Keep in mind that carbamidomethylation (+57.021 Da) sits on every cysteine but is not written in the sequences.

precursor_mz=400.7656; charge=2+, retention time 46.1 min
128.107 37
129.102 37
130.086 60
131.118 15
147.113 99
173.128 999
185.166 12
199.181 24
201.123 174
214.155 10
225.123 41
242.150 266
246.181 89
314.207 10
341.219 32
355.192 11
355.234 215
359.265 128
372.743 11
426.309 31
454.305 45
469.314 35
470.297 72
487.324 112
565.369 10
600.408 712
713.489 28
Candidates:
1. SLLQLVK: 95%
Modified residues: none
Mass error: -0.1 ppm
Share of listed intensity explained: 94%
Observed mass: 799.517 Da
Order not shown by the fragments: none
Ion assignments: {"147.11": "y1", "246.18": "y2", "359.27": "y3", "487.32": "y4", "600.41": "y5", "713.49": "y6", "201.12": "b2", "314.21": "b3", "129.10": "y1-H2O", "130.09": "y1-NH3", "469.31": "y4-H2O", "470.30": "y4-NH3", "173.13": "a2", "214.16": "internal-LQ-CO", "242.15": "internal-LQ", "341.22": "internal-QLV", "355.23": "internal-LLQ", "454.31": "internal-LQLV"}

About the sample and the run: Organism(s): Homo sapiens. Cleavage enzyme: trypsin. Fragmentation: HCD.